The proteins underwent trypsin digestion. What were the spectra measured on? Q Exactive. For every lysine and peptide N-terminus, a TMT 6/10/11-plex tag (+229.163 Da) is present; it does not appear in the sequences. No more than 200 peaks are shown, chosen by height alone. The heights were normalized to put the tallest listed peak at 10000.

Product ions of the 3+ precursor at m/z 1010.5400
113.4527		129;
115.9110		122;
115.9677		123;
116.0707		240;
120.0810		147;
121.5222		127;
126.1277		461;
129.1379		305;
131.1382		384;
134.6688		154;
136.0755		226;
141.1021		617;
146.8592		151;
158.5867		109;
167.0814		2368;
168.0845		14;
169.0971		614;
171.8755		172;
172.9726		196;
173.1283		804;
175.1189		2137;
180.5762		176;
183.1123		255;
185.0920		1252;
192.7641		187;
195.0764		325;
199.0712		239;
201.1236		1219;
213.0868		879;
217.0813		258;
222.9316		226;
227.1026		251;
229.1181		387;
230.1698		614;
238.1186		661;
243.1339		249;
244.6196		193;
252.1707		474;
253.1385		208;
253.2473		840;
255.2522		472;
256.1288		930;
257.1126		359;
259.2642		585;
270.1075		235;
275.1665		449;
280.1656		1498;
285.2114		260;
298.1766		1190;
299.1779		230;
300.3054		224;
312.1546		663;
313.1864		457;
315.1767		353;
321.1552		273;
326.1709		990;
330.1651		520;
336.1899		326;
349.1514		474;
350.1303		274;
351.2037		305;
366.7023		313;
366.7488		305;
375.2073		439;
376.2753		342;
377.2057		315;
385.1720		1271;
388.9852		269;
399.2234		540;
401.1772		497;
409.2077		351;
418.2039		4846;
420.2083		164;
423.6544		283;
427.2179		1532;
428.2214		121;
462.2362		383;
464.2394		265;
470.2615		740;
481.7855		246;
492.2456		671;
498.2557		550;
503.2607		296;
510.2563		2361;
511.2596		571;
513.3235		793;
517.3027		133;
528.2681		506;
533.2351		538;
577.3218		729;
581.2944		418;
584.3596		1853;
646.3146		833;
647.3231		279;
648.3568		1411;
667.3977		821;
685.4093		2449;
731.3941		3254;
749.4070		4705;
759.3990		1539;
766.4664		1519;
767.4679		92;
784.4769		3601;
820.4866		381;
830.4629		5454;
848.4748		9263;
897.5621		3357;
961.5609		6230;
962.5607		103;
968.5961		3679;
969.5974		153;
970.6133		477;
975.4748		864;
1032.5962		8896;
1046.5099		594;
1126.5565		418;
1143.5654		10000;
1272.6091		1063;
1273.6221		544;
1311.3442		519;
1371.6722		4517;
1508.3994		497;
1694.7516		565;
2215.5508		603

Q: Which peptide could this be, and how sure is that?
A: M[Oxidation]SLATVIAPSLETVVEPASELLDNER, 99%

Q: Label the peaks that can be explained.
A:
y10: 1143.5654
b6: 848.4748
b8: 1032.5962
b7: 961.5609
b6-H2O: 830.4629
y3: 418.2039
b5: 749.4070
y12: 1371.6722
b8-CH4SO: 968.5961
b6-CH4SO: 784.4769
b7-CH4SO: 897.5621
b5-H2O: 731.3941
b5-CH4SO: 685.4093
PS-H2O internal: 167.0814
y1: 175.1189
b4-CH4SO: 584.3596
y6: 759.3990
PSLE internal: 427.2179
PSL-H2O internal: 280.1656
b4: 648.3568
EPAS internal: 385.1720
PS internal: 185.0920
SL internal: 201.1236
PSL internal: 298.1766
y11: 1272.6091
VEP internal: 326.1709
APS internal: 256.1288
y8: 975.4748
y5: 646.3146
SL-CO internal: 173.1283
b3-CH4SO: 513.3235
b3: 577.3218
SLE-H2O internal: 312.1546
APS-H2O internal: 238.1186
AP-CO internal: 141.1021
AP internal: 169.0971
whole tag: 230.1698
y9: 1046.5099
PASEL internal: 498.2557
y11 isotope: 1273.6221
y4: 533.2351
SLE internal: 330.1651
PSLET internal: 528.2681
y3-NH3: 401.1772
tag reporter: 126.1277
VE internal: 229.1181
tag reporter: 131.1382
b1: 377.2057
tag reporter: 129.1379
y5 isotope: 647.3231
b2: 464.2394
SE internal: 217.0813
SL-H2O internal: 183.1123
EP internal: 227.1026
LE internal: 243.1339
SE-H2O internal: 199.0712
PSL internal isotope: 299.1779
b8-CH4SO isotope: 969.5974
PSLE internal isotope: 428.2214
b7 isotope: 962.5607
PS-H2O internal isotope: 168.0845

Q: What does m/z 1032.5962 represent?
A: The ion at m/z 1032.5962 is b8, corresponding to the first 8 residues (MSLATVIA), charge 1+.